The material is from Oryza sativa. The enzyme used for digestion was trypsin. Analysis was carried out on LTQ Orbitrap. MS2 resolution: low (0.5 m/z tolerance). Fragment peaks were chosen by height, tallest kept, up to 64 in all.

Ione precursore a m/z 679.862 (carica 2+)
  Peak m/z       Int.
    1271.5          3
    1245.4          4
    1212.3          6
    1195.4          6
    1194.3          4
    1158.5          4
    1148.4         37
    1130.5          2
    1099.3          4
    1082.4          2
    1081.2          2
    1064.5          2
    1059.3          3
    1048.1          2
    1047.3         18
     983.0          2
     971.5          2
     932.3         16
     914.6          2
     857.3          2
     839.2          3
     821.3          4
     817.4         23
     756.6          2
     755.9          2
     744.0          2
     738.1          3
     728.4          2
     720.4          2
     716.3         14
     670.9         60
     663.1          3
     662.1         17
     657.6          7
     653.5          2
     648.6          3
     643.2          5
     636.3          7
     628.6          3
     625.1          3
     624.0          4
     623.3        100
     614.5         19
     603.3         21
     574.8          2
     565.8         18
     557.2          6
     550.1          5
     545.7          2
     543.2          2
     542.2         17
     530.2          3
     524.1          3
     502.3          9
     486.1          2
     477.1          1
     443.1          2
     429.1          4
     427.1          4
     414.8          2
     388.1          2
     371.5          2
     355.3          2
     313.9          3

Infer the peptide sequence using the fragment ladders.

The neutral mass calculated from the precursor m/z 679.862 and charge 2+ is 1357.709 Da.

y ions, from the C-terminus, starting at water plus a proton (19.018):
y? 388.1: +369.1 = a gap of unknown composition
y? 502.3: +114.2 = N
y? 603.3: +101.0 = T
y? 716.3: +113.0 = L/I
y? 817.4: +101.1 = T
y? 932.3: +114.9 = D
y? 1047.3: +115.0 = D
y? 1148.4: +101.1 = T
y? 1245.4: +97.0 = P
Whole peptide (MH+) minus the last y ion: 113.3 = L/I

b ladder, read from the N-terminal end, beginning with a proton (1.007):
b? 427.1: +426.1 = a gap of unknown composition
b? 542.2: +115.1 = D
b? 643.2: +101.0 = T
b? 857.3: +214.1 = a gap that could be D + V, or L/I + T
b? 971.5: +114.2 = N
b? 1099.3: +127.8 = K/Q
b? 1212.3: +113.0 = L/I
Last b ion to whole peptide (MH+, less water): 128.4 = K/Q

Matched peptide: LPTDDTLTNQIK. Calculated mass: 1357.709 Da. Note that the steps do not separate L from I or K from Q.

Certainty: confident
Assignments: 388.1 -> y3, 427.1 -> b4, 502.3 -> y4, 542.2 -> b5, 543.2 -> b5 M+1, 565.8 -> y10-H2O 2+, 603.3 -> y5, 614.5 -> y11-H2O 2+, 623.3 -> y11 2+, 643.2 -> b6, 670.9 -> prec-H2O 2+, 716.3 -> y6, 738.1 -> b7-H2O, 817.4 -> y7, 839.2 -> b8-H2O, 857.3 -> b8, 932.3 -> y8, 971.5 -> b9, 1047.3 -> y9, 1099.3 -> b10, 1148.4 -> y10, 1195.4 -> b11-NH3, 1212.3 -> b11, 1245.4 -> y11